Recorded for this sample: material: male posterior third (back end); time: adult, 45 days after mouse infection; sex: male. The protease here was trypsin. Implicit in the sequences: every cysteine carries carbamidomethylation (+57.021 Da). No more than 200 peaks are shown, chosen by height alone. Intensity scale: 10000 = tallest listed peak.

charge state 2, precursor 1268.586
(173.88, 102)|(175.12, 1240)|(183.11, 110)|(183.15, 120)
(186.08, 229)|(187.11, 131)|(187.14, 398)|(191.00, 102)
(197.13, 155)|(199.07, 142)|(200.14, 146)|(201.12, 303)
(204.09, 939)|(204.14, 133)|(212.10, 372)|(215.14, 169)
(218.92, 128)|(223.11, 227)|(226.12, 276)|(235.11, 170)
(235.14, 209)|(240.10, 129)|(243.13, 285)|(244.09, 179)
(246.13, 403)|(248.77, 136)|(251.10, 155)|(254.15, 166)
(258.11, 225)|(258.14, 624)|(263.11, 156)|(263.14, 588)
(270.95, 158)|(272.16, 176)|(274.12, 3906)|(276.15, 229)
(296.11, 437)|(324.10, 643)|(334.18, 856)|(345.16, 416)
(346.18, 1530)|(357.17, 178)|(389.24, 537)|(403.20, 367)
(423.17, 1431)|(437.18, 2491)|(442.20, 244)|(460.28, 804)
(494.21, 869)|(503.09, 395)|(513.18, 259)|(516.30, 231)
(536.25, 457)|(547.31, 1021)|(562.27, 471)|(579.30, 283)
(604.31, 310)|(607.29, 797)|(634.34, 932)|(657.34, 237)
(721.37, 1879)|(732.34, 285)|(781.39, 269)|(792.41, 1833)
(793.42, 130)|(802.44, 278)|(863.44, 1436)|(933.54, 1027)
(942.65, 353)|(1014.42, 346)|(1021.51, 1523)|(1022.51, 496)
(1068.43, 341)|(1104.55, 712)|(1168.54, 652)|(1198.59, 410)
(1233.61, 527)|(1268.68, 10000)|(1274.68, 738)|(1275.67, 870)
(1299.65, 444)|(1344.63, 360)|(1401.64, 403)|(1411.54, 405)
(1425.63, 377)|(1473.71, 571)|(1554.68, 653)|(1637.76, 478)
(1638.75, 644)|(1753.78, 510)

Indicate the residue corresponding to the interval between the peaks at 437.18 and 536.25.
Subtraction gives 99.07, which matches the residue mass of valine (V) (99.07).

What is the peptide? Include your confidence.
LCYVALDFEQEM(ox)GTAASSSALEK
P(correct): 99%

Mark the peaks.
274.12 b2, 437.18 b3, 721.37 y7, 792.41 y8, 1021.51 y11, 863.44 y9, 423.17 internal-CYV, 547.31 y5, 634.34 y6, 494.21 internal-CYVA, 334.18 internal-YVA, 460.28 y4, 607.29 b5, 1104.55 y12-64, 1554.68 y15, 1168.54 y12, 324.10 internal-CY, 258.14 y2-18, 263.14 internal-YV, 389.24 y3, 1637.76 y16-64, 536.25 b4, 296.11 internal-CY-28, 246.13 a2, 1425.63 y14, 243.13 internal-LE, 579.30 a5, 276.15 y2, 258.11 internal-EQ, 235.14 internal-YV-28, 215.14 internal-LE-28, 793.42 y8 iso1, 240.10 internal-EQ-18

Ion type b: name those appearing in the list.
b2, b3, b4 and b5.

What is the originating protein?
Actin-1 (P53470), residues 217 to 239 (shared; other genes: 1).

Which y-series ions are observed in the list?
y2, y3, y4, y5, y6, y7, y8, y9, y11, y12, y14 and y15.

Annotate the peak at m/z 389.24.
m/z 389.24 is labelled y3, which refers to the last 3 residues (LEK), charge 1+.